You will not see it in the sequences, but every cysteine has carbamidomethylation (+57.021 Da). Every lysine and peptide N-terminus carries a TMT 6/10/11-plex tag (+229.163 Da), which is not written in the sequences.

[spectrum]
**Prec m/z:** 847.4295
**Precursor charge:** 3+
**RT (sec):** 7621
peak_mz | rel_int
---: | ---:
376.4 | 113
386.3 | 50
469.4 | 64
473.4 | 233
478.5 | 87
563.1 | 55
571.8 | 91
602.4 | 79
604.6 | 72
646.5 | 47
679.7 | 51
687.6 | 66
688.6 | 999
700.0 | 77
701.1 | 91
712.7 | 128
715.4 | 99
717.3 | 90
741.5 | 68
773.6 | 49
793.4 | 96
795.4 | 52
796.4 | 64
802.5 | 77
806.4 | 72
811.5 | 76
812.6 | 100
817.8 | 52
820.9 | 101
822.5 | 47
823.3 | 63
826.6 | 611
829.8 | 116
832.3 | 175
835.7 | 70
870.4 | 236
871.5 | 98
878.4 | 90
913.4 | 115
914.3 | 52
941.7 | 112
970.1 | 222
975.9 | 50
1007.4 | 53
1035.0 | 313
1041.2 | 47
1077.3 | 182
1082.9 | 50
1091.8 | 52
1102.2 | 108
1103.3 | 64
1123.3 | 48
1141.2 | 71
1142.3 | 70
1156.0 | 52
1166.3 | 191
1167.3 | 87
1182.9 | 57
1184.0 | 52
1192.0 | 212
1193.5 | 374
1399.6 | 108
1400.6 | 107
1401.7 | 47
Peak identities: 376.4 -> y1; 473.4 -> y2; 602.4 -> y3; 715.4 -> y4; 878.4 -> y5; 1399.6 -> y9; 793.4 -> y10++; 717.3 -> b4; 478.5 -> b6++; 832.3 -> b11++; 913.4 -> b12++; 970.1 -> b13++; 1035.0 -> b14++; 1082.9 -> b15++; 826.6 -> a5; 1400.6 -> y9 13C
Interpretation: DVCIHTWPCTYYLEPK (99%)
Mods: only the fixed ones | Formula: C111[13C]8H176N24[15N]2O31S2 | Calculated monoisotopic mass: 2539.2645 Da | Intensity explained: 34% | Bond coverage: 8 of 15 | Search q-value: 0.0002 | Protein: Synaptosomal-associated protein 47 (SNAP47, Q5SQN1) | Protein positions: 49-64 | Taxon: Homo sapiens

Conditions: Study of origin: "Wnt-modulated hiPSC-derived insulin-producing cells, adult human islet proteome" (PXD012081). Organism of origin: Homo sapiens. Digestion of the proteins employed trypsin. Precursors were fragmented using CID; instrument: Orbitrap Fusion. Fragment m/z values are accurate only to about 0.5.